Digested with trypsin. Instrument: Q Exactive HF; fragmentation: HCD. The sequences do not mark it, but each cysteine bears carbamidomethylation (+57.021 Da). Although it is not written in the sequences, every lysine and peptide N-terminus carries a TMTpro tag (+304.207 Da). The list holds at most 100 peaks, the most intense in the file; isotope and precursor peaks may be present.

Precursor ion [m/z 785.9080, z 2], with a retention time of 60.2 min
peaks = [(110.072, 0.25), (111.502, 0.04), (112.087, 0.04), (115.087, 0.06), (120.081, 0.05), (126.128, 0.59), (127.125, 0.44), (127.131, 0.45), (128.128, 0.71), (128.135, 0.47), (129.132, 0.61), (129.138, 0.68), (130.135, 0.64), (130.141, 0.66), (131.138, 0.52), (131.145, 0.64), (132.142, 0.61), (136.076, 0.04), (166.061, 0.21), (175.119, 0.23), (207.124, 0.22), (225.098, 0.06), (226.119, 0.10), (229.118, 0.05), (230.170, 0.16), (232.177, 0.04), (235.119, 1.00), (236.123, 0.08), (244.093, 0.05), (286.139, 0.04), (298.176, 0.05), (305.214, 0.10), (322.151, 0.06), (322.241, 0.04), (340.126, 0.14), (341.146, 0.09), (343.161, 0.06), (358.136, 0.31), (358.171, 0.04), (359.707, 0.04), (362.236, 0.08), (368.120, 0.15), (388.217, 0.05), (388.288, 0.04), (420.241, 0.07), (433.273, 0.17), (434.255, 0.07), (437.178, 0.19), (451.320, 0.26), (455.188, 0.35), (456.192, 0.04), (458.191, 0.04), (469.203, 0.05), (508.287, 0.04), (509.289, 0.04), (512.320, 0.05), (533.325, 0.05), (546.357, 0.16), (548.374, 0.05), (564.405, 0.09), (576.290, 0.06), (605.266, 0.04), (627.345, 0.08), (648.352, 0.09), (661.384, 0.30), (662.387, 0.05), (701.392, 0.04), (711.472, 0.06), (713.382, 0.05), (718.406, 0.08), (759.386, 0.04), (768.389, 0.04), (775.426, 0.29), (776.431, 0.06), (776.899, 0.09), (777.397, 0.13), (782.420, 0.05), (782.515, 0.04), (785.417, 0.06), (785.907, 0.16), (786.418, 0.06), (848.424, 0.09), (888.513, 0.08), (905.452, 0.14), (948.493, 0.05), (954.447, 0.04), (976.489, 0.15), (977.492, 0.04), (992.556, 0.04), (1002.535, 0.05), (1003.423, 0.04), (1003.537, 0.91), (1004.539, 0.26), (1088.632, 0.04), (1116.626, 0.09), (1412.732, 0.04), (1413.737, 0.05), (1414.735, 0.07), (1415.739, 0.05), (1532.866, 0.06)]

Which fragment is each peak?
y3 +HSD: 358.136
y4 +P: 455.188
b1 +G: 362.236
b2 +A: 433.273
b3 +L: 546.357
b4 +D: 661.384
b5 +G: 718.406
b6 +G: 775.426
b7 +L: 888.513
b8 +D: 1003.537
b9 +I: 1116.626
y3-H2O: 340.126
y4-H2O: 437.178
a9: 1088.632
parent-H2O²⁺: 776.899
parent-NH3²⁺: 777.397
parent²⁺: 785.907
internal LDG: 286.139
internal PHS: 322.151
internal LDGG: 343.161
Imm-H: 110.072
cleaved tag: 305.214
tag reporter: 126.128
tag reporter: 127.125
tag reporter: 127.131
tag reporter: 128.128
tag reporter: 128.135
tag reporter: 129.132
tag reporter: 129.138
tag reporter: 130.135
tag reporter: 130.141
tag reporter: 131.138
tag reporter: 131.145
tag reporter: 132.142
y4 M+1: 456.192
b4 M+1: 662.387
b6 M+1: 776.431
b8 M+1: 1004.539

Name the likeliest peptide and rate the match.
GALDGGLDIPHSD - very strong, 99%

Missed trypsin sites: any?
Zero.

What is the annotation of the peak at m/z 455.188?
m/z 455.188 is identified as y4, representing the last 4 residues (PHSD), charge 1+.